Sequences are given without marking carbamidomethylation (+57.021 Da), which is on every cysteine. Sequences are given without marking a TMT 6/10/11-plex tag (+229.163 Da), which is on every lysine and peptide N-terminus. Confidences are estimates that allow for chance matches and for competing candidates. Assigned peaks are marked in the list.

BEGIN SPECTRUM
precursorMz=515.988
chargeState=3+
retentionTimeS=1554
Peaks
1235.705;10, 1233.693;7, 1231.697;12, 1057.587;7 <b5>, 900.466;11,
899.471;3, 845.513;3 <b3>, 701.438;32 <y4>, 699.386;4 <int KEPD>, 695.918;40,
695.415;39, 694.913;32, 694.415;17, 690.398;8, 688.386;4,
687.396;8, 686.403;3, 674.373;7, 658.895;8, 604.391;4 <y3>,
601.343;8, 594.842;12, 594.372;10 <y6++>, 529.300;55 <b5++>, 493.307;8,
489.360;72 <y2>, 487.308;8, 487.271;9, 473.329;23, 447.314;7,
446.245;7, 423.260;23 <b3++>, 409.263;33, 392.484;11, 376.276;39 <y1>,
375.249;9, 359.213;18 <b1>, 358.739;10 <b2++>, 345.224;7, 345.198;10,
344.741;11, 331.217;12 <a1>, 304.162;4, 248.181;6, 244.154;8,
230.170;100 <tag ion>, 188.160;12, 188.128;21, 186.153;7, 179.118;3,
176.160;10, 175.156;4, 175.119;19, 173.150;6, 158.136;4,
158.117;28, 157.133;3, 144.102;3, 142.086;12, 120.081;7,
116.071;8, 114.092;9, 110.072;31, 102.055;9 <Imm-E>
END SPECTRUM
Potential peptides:
#1 EKEPDLK (99%)
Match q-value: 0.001; Protein match: Calcineurin-binding protein cabin-1 (Cabin1, G3X8Q1); Residues: 254-260; Neutral mass: 1544.942 Da; Order not fixed by the main ion series: none

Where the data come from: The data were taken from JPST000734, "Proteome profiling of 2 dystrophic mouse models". Sample organism: Mus musculus. The sample: strain: C57BL/6 background; material: tibialis anterior muscle; health: mixed: healthy and Duchenne muscular dystrophy models; multiplexed genotypes: wild type, mdx, mdx52 (3 mice each); fraction: IEF fraction 63. Cleaved with trypsin. The measurements used Q Exactive as the mass spectrometer and HCD for fragmentation.